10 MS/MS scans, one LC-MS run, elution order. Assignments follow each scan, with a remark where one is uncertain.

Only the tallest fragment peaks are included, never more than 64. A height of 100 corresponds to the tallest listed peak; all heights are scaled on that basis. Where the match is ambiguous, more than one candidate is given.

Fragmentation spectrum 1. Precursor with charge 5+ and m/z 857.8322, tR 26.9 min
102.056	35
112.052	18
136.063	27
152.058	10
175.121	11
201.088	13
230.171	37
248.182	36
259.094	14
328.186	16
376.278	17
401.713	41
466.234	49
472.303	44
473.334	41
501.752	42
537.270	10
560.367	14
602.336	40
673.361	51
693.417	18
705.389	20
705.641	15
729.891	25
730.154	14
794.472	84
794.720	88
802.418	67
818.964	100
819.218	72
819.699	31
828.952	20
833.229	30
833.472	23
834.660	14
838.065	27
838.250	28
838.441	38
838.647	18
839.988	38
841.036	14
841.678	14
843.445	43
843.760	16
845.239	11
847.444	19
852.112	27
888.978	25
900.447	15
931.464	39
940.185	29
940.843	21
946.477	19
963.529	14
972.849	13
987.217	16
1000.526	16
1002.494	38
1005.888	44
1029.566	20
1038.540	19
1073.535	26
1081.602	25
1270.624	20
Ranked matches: {"(tmt)-GDVTAEEAAGAS(ph)PAK(tmt)ANGQENGHVK(tmt)SNGDLS(ph)PK(tmt) picked at isotope +2": 0.30, "(tmt)-GDVTAEEAAGAS(ph)PAK(tmt)ANGQENGHVK(tmt)S(ph)NGDLSPK(tmt) picked at isotope +2": 0.25, "(tmt)-GDVTAEEAAGAS(ph)PAK(tmt)ANGQEN(deam)GHVK(tmt)S(ph)NGDLSPK(tmt) picked at isotope +1": 0.20, "(tmt)-GDVTAEEAAGAS(ph)PAK(tmt)AN(deam)GQENGHVK(tmt)S(ph)NGDLSPK(tmt) picked at isotope +1": 0.15}
Annotation, assuming the first: y1 376.278, y2 473.334, y12^2 888.978, b4 602.336, b5 673.361, b6 802.418, b7 931.464, b8 1002.494, b9 1073.535, y9-98^2 693.417, y12-98^2 839.988, b12-98 1270.624, Imm-E 102.056, cleaved tag 230.171

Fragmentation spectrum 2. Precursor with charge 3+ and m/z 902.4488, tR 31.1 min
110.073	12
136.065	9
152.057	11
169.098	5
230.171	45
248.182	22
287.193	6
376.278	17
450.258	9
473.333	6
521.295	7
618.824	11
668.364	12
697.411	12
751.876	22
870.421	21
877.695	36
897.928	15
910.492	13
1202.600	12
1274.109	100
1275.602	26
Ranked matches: {"(tmt)-GYAFIEYEHERDMHSAYK(tmt) picked at isotope +1": 0.99}
Modified residues: a TMT 6/10/11-plex tag on the N-terminus and a TMT 6/10/11-plex tag on K18 | Theoretical neutral mass: 2703.3157 Da | Share of listed intensity explained: 50% | Residues whose order the peaks leave open: I5-E6, Y7-E8, H9-E10, R11-D12, M13-H14, S15-Y17
Annotation: y1 376.278, y4 697.411, y8^2 618.824, y10^2 751.876, y12^2 897.928, b1 287.193, b2 450.258, b3 521.295, b4 668.364, b6 910.492, b8 1202.600, b12^2 870.421, Imm-H 110.073, cleaved tag 230.171

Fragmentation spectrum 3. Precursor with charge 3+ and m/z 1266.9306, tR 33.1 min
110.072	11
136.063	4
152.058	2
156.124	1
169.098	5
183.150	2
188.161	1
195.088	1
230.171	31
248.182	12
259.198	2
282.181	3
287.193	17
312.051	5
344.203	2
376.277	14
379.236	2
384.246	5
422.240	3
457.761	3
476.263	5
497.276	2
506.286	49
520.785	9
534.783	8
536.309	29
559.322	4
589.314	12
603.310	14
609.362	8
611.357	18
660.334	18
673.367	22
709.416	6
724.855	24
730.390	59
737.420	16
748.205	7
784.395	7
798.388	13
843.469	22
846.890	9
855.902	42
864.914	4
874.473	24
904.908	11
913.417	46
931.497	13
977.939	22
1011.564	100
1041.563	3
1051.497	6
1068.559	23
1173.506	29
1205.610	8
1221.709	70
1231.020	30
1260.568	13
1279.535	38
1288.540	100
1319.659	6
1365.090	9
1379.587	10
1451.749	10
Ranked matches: {"[+229.1629]-GPPQQHGHHNEFDDEFEDDDPLPAIGHC[+58.0055]K[+229.1629] picked at isotope +1": 0.90}
Annotation: y1 376.277, y12^2 784.395, b1 287.193, b2 384.246, b4 609.362, b5 737.420, b6 874.473, b7 931.497, b8 1068.559, b8^2 534.783, b9 1205.610, b9^2 603.310, b10 1319.659, b10^2 660.334, b11^2 724.855, b12^2 798.388, b13^2 855.902, b14^2 913.417, b15^2 977.939, b18^2 1173.506, b19^2 1231.020, b20^2 1288.540, b13-18^2 846.890, b14-17^2 904.908, b20-18^2 1279.535, a1 259.198, int PA 169.098, int HG 195.088, int LPA 282.181, int PLPA 379.236, int PAIGH 476.263, Imm-H 110.072, cleaved tag 230.171

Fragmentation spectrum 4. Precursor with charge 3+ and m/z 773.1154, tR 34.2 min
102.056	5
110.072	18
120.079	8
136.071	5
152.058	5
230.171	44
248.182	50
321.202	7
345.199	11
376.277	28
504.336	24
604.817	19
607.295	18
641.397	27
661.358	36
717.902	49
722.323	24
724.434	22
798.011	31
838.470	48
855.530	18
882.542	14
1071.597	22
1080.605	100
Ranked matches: {"(tmt)-DFDDEK(tmt)ILIQHQK(tmt) picked at isotope +1": 0.99}
Modified residues: a TMT 6/10/11-plex tag on the N-terminus, a TMT 6/10/11-plex tag on K6 and a TMT 6/10/11-plex tag on K13 | Theoretical neutral mass: 2315.3094 Da | Share of listed intensity explained: 68% | Residues whose order the peaks leave open: F2-D3, E5-K6, I9-Q10
Annotation: y1 376.277, y2 504.336, y3 641.397, y3^2 321.202, y5 882.542, y9^2 798.011, y10^2 855.530, b1 345.199, b3 607.295, b4 722.323, b6^2 604.817, b7^2 661.358, b8^2 717.902, b10^2 838.470, Imm-E 102.056, Imm-H 110.072, Imm-F 120.079, cleaved tag 230.171

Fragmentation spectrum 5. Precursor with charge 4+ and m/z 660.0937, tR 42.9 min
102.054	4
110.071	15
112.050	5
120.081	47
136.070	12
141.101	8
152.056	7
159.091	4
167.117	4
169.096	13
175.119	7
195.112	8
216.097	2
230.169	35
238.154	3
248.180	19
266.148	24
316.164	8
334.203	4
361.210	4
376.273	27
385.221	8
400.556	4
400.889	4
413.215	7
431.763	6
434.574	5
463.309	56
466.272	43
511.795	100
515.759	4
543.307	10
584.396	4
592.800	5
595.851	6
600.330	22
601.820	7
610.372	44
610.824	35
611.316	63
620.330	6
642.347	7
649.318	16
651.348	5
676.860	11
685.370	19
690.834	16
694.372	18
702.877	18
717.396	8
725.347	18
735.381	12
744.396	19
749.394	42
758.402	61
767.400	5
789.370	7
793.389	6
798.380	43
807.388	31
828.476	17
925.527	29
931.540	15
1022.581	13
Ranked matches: {"(tmt)-MGSK(tmt)S(ph)PGNTSQPPAFFSK(tmt) picked at isotope +2": 0.98}
Modified residues: a TMT 6/10/11-plex tag on the N-terminus, a TMT 6/10/11-plex tag on K4, phosphorylation on S5 and a TMT 6/10/11-plex tag on K18 | Theoretical neutral mass: 2634.3486 Da | Share of listed intensity explained: 67% | Residues whose order the peaks leave open: G2-K4, S5-N8, T9-Q11, A14-F15
Annotation: y1 376.273, y2 463.309, y3 610.372, y5 828.476, y6 925.527, y7 1022.581, y7^2 511.795, b1 361.210, b4^2 431.763, b8^2 649.318, b11^2 807.388, y9-17^2 610.824, b5-98 931.540, b5-98^2 466.272, b7-98^2 543.307, b8-98^2 600.330, b9-18^2 690.834, b10-98^2 694.372, b11-98^2 758.402, b11-18^2 798.380, int PA-28 141.101, int PP-28 167.117, int PA 169.096, int PP 195.112, int NT 216.097, int PPA 266.148, int PAF 316.164, int PPAF 413.215, Imm-F 120.081, cleaved tag 230.169

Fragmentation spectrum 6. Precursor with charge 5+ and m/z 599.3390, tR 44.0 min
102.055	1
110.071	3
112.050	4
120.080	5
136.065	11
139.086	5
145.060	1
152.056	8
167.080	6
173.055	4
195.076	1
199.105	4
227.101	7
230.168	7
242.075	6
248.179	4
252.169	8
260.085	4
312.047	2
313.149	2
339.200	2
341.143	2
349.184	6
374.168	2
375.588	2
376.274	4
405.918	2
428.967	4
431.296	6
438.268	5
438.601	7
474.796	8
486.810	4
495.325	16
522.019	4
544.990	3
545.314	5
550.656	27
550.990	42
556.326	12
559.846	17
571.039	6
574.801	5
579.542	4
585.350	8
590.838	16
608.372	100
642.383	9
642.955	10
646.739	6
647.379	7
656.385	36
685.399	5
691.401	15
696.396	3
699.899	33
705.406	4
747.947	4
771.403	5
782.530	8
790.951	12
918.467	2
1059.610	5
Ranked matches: {"(tmt)-FVDK(tmt)YSISLS(ph)PPEQQK(tmt)K(tmt) picked at isotope +2": 0.95}
Modified residues: a TMT 6/10/11-plex tag on the N-terminus, a TMT 6/10/11-plex tag on K4, phosphorylation on S10, a TMT 6/10/11-plex tag on K16 and a TMT 6/10/11-plex tag on K17 | Theoretical neutral mass: 2989.6701 Da | Share of listed intensity explained: 57% | Residues whose order the peaks leave open: F1-K4, S6-I7, L9-S10, Q15-K16
Annotation: y1 376.274, y3^2 431.296, y4^2 495.325, y5^2 559.846, y6^2 608.372, y6^3 405.918, y7^3 438.268, b4^2 474.796, b5^2 556.326, b7^2 656.385, b8^2 699.899, y4-17^2 486.810, y8-98^2 691.401, y9-98^2 747.947, b6-18^2 590.838, b7-18^2 647.379, b10-98^2 790.951, int PE-28 199.105, int PE 227.101, Imm-E 102.055, Imm-F 120.080, cleaved tag 230.168, y7^3 iso1 438.601

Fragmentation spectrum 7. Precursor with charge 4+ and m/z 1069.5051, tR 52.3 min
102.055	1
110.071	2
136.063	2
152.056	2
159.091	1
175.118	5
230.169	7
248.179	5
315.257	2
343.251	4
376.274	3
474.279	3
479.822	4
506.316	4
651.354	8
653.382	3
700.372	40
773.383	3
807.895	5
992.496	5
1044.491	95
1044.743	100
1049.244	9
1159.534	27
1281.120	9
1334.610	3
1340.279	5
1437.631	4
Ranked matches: {"[+229.1629]-LYFHSDTC[+58.0055]LPLRPQEMEVDS[+79.9663]EDEK[+229.1629]DPEWLR picked at isotope +1": 0.85}
Annotation: y1 175.118, y3 474.279, y5 700.372, y8^2 651.354, y10^2 773.383, b1 343.251, b2 506.316, b3 653.382, b6 992.496, y11-98^2 807.895, a1 315.257, prec-98^4 1044.743, Imm-E 102.055, Imm-H 110.071, Imm-W 159.091, cleaved tag 230.169

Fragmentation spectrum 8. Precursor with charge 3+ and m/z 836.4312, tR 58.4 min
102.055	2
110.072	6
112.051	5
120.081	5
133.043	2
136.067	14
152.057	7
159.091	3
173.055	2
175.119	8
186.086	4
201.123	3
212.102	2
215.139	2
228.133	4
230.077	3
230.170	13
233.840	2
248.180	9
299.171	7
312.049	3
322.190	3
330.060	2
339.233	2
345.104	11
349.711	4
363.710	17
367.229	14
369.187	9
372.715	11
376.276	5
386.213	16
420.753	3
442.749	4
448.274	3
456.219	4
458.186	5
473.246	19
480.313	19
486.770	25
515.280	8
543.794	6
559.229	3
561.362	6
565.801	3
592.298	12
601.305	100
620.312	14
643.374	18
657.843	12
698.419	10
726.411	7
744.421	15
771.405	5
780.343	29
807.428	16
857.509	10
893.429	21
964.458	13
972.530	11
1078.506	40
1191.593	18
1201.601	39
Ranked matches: {"[+229.1629]-HLYTLDGGDIINALC[+58.0055]FSPNR picked at isotope +1": 0.85}
Annotation: y1 175.119, y3 386.213, y4 473.246, y5 620.312, b1 367.229, b2 480.313, b3 643.374, b3^2 322.190, b4 744.421, b4^2 372.715, b5 857.509, b6 972.530, b6^2 486.770, b7^2 515.280, b8^2 543.794, b9 1201.601, b9^2 601.305, b10^2 657.843, b12^2 771.405, y3-17 369.187, y4-17 456.219, b4-18 726.411, b4-18^2 363.710, b9-18^2 592.298, a1 339.233, int DG 173.055, int NA 186.086, int PN 212.102, int TL 215.139, int IN 228.133, int DGG 230.077, int INA 299.171, int DGGD 345.104, Imm-H 110.072, Imm-F 120.081, cleaved tag 230.170

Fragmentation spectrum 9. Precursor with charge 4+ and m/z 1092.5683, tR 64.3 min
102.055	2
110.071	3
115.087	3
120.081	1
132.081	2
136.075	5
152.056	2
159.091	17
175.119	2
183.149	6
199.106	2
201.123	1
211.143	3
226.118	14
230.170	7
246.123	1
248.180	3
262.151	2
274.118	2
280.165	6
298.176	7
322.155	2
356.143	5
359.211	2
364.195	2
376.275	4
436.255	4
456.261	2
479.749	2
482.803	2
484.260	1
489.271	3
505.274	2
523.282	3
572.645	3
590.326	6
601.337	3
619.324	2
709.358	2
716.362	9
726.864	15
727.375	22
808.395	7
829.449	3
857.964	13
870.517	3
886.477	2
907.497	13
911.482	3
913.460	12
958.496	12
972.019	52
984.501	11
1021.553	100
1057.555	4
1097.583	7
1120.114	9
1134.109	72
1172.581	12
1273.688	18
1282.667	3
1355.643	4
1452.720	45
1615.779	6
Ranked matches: {"(tmt)-ELEDLEVDGQK(tmt)VEVPQPLSWYPEELAWHTNLSR picked at isotope +2": 0.98}
Modified residues: a TMT 6/10/11-plex tag on the N-terminus and a TMT 6/10/11-plex tag on K11 | Theoretical neutral mass: 4364.2371 Da | Share of listed intensity explained: 90% | Residues whose order the peaks leave open: L2-E3, G9-K11, P15-Q16, P17-W20, P22-E24, N30-L31
Annotation: y1 175.119, y2 262.151, y4 489.271, y5 590.326, y6 727.375, y6^2 364.195, y7 913.460, y8 984.501, y9 1097.583, y12 1452.720, y12^2 726.864, y13 1615.779, y13^2 808.395, b1 359.211, b3 601.337, b4 716.362, b5 829.449, b6 958.496, b7 1057.555, b8 1172.581, b11^2 857.964, b12^2 907.497, b13^2 972.019, b14^2 1021.553, b16^2 1134.109, b19-18^2 1273.688, int PL-28 183.149, int LS 201.123, int PL 211.143, int PQ 226.118, int SW-28 246.123, int SW 274.118, int PLS-18 280.165, int PLS 298.176, int PEE 356.143, int PQPL 436.255, int PQPLS 523.282, Imm-E 102.055, Imm-H 110.071, Imm-Y 136.075, Imm-W 159.091, cleaved tag 230.170

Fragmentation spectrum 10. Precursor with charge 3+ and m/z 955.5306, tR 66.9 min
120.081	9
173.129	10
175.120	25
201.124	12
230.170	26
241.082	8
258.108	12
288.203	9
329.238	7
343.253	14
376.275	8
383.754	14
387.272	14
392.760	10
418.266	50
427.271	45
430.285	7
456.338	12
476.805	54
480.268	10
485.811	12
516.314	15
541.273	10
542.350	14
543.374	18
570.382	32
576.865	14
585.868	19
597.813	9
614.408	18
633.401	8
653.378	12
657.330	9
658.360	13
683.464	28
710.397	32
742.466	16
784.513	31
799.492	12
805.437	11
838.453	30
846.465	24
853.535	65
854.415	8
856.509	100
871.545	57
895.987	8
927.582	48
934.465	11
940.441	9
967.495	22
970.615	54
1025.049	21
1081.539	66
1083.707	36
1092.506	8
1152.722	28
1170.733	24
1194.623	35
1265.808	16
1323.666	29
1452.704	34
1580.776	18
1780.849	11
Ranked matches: {"(tmt)-IINLTSVLSLQEEINEQGHEVLR picked at isotope +1": 0.99}
Modified residues: a TMT 6/10/11-plex tag on the N-terminus | Theoretical neutral mass: 2862.5654 Da | Share of listed intensity explained: 56% | Residues whose order the peaks leave open: none
Annotation: y1 175.120, y2 288.203, y3 387.272, y4 516.314, y5 653.378, y6 710.397, y7 838.453, y8 967.495, y9 1081.539, y9^2 541.273, y10 1194.623, y10^2 597.813, y11 1323.666, y12 1452.704, y13 1580.776, b1 343.253, b2 456.338, b3 570.382, b4 683.464, b5 784.513, b6 871.545, b7 970.615, b8 1083.707, b9 1170.733, b6-18 853.535, b9-18 1152.722, b10-18 1265.808, int LS-28 173.129, int LS 201.124, int QE 258.108, cleaved tag 230.170

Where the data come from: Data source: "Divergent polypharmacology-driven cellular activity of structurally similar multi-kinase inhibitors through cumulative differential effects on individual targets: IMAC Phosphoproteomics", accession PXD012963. The sample analysed here came from Homo sapiens. Sample details: strain: NCI-H1155; material: cells; health: lung cancer cell line; dose: 1 µM; time: 3 h; extract: IMAC phosphopeptide enrichment; tmt channels: DMSO vehicle, foretinib, cabozantinib (duplicates each). Digestion protease: trypsin. Spectrometer: Q Exactive.